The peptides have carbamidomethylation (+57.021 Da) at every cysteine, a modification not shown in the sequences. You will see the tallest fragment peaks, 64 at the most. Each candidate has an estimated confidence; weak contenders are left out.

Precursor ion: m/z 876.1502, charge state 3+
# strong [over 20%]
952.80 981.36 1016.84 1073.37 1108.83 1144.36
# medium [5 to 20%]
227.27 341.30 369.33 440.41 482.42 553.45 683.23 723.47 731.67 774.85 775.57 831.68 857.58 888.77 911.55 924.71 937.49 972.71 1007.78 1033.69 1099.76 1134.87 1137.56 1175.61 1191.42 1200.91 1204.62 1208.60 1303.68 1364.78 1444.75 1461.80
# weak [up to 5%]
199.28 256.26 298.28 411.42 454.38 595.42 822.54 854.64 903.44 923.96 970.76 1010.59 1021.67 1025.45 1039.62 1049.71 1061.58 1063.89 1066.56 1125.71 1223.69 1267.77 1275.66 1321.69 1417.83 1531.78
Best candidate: LLIAALAGGANLSPATGYDEAAAALRR - 99%
Modified residues: none
Chemical formula: C115H192N34O36
Error: +1.9 ppm
Matched intensity: 70%
Backbone bonds with an ion: 14 of 26
Neutral mass: 2625.429 Da
Residues whose order the peaks leave open: L12-S13, A15-Y18, E20-R27
Annotation:
199.28	a2
227.27	b2
411.42	b4
482.42	b5
595.42	b6
683.23	y13++
723.47	b8
731.67	y14++
831.68	y16++
857.58	y8
888.77	y17++
923.96	y18++
952.80	y19++
972.71	y9
981.36	y20++
1007.78	y21-H2O++
1016.84	y21++
1073.37	y22++
1108.83	y23++
1144.36	y24++
1175.61	y11-NH3
1200.91	y25++
1275.66	y12-H2O
1364.78	y13
1417.83	b16-NH3
1444.75	y14-NH3
1461.80	y14
1531.78	y15-NH3

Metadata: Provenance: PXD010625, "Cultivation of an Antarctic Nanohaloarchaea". Sample details: run type: fraction series; organism: Candidatus Nanohaloarchaeum antarcticus with Halorubrum lacusprofundi (enrichment co-culture); material: cells (whole cell protein extract); extract: SDS-PAGE gel slice, in-gel trypsin digest; fraction: gel slice below 52 kDa. enzyme=trypsin. Measured on Orbitrap Fusion Lumos. Fragment masses are of low resolution, good to about 0.5 m/z.